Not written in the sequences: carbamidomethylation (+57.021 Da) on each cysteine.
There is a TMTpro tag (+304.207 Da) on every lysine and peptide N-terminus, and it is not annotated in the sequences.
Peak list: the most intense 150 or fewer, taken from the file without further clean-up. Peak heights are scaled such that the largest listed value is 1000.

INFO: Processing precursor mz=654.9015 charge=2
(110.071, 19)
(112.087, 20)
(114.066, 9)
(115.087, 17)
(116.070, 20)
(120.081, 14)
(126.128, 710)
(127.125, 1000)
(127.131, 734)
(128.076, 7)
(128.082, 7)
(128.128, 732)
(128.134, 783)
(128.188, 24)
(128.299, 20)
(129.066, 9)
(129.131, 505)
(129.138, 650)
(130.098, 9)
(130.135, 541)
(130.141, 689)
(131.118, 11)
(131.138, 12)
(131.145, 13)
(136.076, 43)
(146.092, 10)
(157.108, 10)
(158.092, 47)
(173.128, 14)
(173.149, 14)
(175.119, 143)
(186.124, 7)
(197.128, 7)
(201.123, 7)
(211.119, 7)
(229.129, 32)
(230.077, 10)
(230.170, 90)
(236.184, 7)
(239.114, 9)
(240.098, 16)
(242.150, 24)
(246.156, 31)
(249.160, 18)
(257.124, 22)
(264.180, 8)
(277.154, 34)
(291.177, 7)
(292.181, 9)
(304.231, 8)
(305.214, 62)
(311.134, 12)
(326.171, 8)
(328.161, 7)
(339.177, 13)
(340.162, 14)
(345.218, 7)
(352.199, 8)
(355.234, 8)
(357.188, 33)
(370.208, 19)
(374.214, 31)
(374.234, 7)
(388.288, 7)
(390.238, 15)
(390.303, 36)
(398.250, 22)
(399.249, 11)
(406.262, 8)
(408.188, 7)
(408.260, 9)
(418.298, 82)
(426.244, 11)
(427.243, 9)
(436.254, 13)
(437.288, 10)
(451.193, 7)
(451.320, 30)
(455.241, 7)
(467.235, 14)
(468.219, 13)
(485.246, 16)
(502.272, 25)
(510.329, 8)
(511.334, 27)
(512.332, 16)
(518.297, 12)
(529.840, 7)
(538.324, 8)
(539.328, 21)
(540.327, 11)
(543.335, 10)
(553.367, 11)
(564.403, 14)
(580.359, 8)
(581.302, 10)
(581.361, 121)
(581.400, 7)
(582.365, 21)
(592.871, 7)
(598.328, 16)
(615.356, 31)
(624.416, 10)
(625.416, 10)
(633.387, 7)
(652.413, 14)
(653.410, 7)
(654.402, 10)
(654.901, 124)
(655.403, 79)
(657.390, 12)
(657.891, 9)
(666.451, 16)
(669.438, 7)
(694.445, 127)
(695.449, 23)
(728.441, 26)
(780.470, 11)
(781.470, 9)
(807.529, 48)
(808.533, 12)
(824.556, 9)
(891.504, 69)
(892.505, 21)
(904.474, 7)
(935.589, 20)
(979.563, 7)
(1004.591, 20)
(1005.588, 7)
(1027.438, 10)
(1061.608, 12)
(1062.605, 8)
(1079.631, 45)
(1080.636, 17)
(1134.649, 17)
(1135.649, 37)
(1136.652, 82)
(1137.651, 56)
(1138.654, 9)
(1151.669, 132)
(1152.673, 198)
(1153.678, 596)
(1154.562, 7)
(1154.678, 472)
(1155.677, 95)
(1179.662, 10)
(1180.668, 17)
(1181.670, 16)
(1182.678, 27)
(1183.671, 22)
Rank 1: LYILQQAR - very high, 99%
PTMs: only the fixed ones; Formula: C54[13C]7H102N14[15N]2O15; Monoisotopic mass: 1307.7886 Da; Precursor mass error: -0.1 ppm; Share of listed intensity explained: 73%; Bonds covered: 7 of 7; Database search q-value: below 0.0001; From protein: Utrophin (UTRN, P46939); Measured neutral mass: 1307.788 Da
Annotation: 112.09 [immonium R-NH3] | 126.13 [reporter] | 127.13 [reporter] | 127.13 [reporter] | 128.13 [reporter] | 128.13 [reporter] | 129.13 [reporter] | 129.14 [reporter] | 130.14 [reporter] | 130.14 [reporter] | 131.14 [reporter] | 131.15 [reporter] | 136.08 [immonium Y] | 157.11 [y1-H2O] | 158.09 [y1-NH3] | 175.12 [y1] | 229.13 [y2-NH3] | 246.16 [y2] | 305.21 [intact tag] | 328.16 [int QQA] | 355.23 [int ILQ] | 357.19 [y3-NH3] | 370.21 [int LQQ] | 374.21 [y3] | 390.24 [int YIL] | 390.30 [a1] | 418.30 [b1] | 485.25 [y4-NH3] | 502.27 [y4] | 518.30 [int YILQ] | 553.37 [a2] | 581.36 [b2] | 582.37 [b2 M+1] | 598.33 [y5-NH3] | 615.36 [y5] | 654.90 [precursor++] | 655.40 [precursor++ M+1] | 666.45 [a3] | 694.45 [b3] | 695.45 [b3 M+1] | 728.44 [y6] | 807.53 [b4] | 808.53 [b4 M+1] | 891.50 [y7] | 892.51 [y7 M+1] | 935.59 [b5]

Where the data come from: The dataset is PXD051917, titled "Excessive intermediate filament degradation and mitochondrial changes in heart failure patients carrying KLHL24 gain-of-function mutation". Biological source: Homo sapiens. The protease used was trypsin. Data were collected with HCD fragmentation on Orbitrap Exploris 480.